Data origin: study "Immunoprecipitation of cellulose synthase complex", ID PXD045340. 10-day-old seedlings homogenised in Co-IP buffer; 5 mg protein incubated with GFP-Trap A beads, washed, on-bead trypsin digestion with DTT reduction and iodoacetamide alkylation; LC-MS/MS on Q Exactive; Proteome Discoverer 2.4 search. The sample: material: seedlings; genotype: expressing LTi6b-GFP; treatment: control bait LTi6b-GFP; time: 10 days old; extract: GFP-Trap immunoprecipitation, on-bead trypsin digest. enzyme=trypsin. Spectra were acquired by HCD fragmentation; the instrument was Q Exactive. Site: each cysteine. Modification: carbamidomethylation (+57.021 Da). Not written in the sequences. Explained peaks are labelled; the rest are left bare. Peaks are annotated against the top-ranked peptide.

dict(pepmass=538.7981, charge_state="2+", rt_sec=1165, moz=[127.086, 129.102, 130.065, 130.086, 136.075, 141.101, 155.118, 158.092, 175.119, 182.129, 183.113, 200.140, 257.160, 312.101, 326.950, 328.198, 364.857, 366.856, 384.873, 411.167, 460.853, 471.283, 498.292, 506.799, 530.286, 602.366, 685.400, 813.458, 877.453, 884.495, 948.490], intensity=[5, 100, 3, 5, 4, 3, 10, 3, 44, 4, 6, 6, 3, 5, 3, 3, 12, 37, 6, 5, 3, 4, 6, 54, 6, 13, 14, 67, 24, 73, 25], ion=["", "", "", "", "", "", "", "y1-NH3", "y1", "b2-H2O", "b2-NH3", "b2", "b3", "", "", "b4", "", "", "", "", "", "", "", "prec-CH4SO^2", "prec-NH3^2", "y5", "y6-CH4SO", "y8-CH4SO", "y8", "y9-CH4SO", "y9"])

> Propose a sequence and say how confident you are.
KAGAM[Oxidation]NSLIR (secure, 99%)

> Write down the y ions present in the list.
y1, y5, y8 and y9.